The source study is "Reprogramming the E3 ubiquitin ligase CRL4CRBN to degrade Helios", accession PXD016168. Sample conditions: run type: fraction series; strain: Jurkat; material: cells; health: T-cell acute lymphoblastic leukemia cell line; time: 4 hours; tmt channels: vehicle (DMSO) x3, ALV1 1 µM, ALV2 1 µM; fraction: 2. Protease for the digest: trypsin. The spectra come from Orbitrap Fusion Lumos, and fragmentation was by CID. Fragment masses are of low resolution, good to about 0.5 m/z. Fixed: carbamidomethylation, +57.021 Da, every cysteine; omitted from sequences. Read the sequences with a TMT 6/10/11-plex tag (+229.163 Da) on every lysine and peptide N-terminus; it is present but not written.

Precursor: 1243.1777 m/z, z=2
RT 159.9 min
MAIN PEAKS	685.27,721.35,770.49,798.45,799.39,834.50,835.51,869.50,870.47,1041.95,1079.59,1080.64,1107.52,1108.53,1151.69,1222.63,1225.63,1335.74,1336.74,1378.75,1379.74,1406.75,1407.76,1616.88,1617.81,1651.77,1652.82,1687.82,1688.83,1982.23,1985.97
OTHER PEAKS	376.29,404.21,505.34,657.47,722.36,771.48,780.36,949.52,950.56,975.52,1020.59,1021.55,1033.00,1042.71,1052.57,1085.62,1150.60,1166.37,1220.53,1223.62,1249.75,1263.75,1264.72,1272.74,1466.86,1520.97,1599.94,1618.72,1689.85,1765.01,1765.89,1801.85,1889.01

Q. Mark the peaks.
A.
- y18^2, 1041.95
- y8, 1107.52
- y13, 1616.88
- b7, 869.50
- y8+i, 1108.53
- y5, 834.50
- b6, 798.45
- y14, 1687.82
- b7+i, 870.47
- b12, 1378.75
- y5+i, 835.51
- b15, 1651.77
- a6, 770.49
- y9, 1222.63
- y11, 1406.75
- b5, 685.27
- y10, 1335.74
- y11+i, 1407.76
- y4, 721.35
- b9, 1079.59
- b6+i, 799.39
- b2, 404.21
- y6, 949.52
- y9+i, 1223.62
- b10, 1150.60
- b6-H2O, 780.36
- y13-NH3, 1599.94
- a5, 657.47
- b11, 1263.75
- b16, 1765.01
- y6+i, 950.56
- y7, 1020.59
- y2, 505.34
- y4+i, 722.36

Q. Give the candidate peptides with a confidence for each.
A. SSPPSIAPLALDSADLSEEK
Match confidence: 99%
Not ruled out: n/a

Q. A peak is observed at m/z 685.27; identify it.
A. The peak at m/z 685.27 is assigned to b5, which represents the first 5 residues (SSPPS), charge 1+.